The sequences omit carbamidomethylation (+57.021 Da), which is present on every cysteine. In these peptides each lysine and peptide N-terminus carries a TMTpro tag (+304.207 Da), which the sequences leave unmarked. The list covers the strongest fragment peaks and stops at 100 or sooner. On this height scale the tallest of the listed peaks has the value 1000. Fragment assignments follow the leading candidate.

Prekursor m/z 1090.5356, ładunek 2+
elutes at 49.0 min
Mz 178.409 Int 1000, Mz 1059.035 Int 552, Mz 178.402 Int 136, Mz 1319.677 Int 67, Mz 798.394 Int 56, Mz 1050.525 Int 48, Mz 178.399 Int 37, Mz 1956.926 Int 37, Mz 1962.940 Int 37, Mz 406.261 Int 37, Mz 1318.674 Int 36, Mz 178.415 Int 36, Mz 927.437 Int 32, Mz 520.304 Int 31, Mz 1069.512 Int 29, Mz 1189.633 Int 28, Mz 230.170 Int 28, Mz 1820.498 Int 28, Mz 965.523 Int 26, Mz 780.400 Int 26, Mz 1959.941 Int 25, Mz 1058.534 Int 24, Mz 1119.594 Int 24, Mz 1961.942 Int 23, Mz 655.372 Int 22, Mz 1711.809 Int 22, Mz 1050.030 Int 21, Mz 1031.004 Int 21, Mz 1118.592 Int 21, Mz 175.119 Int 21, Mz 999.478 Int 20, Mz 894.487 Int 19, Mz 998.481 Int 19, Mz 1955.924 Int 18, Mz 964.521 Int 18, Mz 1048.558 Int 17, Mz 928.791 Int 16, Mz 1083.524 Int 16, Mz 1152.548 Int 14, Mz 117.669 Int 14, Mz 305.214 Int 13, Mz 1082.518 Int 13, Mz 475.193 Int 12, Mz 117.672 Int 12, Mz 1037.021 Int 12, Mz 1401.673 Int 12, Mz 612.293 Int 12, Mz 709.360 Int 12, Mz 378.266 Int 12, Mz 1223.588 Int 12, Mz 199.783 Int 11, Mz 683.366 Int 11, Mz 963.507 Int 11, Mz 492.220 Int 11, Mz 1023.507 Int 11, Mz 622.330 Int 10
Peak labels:
* 175.12 = y(1)
* 305.21 = tag ion
* 378.27 = a(1)
* 406.26 = b(1)
* 492.22 = y(4)-NH3
* 520.30 = b(2)
* 622.33 = y(5)
* 655.37 = a(3)
* 683.37 = b(3)
* 709.36 = y(6)
* 780.40 = y(7)
* 798.39 = b(4)
* 927.44 = b(5)
* 964.52 = y(9)
* 998.48 = b(6)
* 999.48 = b(6) iso1
* 1058.53 = precursor-CH4SO^2+
* 1069.51 = b(7)
* 1118.59 = y(11)-CH4SO
* 1119.59 = y(11)-CH4SO iso1
* 1152.55 = b(8)-CH4SO
* 1189.63 = y(12)-CH4SO
* 1223.59 = b(9)-CH4SO
* 1318.67 = y(13)-CH4SO
Proposed sequence: TNYDEAAM[Oxidation]AIASLNGYR
Assignment confidence: probable, 90%
Elemental formula: C87[13C]7H147N23[15N]2O32S; Share of listed intensity explained: 19%; Neutral mass: 2179.057 Da

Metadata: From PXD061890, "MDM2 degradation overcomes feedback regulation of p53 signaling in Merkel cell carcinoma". In terms of species, the sample is from Homo sapiens. Peptides were produced with trypsin as the protease. The fragmentation method was HCD, and the measurements were made on Orbitrap Fusion Lumos.